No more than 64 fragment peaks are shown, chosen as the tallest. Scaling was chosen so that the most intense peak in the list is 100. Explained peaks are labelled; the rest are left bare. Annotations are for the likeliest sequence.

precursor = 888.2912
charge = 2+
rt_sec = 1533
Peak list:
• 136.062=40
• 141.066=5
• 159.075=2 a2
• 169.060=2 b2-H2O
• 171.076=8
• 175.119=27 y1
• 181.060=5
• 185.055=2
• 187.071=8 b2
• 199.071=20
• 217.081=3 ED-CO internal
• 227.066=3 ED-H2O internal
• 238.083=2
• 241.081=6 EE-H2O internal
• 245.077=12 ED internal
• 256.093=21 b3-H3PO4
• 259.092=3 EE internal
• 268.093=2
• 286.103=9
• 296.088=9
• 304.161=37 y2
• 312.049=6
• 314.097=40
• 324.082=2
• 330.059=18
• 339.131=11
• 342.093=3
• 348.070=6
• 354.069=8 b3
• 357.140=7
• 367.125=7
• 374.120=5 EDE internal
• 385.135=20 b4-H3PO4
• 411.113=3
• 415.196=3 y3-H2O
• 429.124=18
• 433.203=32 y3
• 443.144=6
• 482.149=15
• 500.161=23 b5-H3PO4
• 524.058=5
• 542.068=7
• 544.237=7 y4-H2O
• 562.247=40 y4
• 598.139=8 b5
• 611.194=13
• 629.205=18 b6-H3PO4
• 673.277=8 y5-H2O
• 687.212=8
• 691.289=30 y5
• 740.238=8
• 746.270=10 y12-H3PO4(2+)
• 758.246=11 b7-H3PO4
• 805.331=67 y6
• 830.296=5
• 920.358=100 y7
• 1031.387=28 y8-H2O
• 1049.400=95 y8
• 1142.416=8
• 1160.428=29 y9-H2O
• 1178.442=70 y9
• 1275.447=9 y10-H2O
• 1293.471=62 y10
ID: ADS(ph)EDEEDNEEEER (0.99)
Mods: phosphorylation on S3 | Monoisotopic mass: 1774.5691 Da | Precursor mass error: -0.7 ppm | Bond coverage: 12 of 13 | Protein match: RRP12-like protein (RRP12, Q5JTH9) | Position in protein: 1078-1091 | Organism: Homo sapiens

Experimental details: Organism of origin: Homo sapiens. Sample details: material: cancer cell line. Protease for the digest: trypsin. Which instrument? Q Exactive Plus.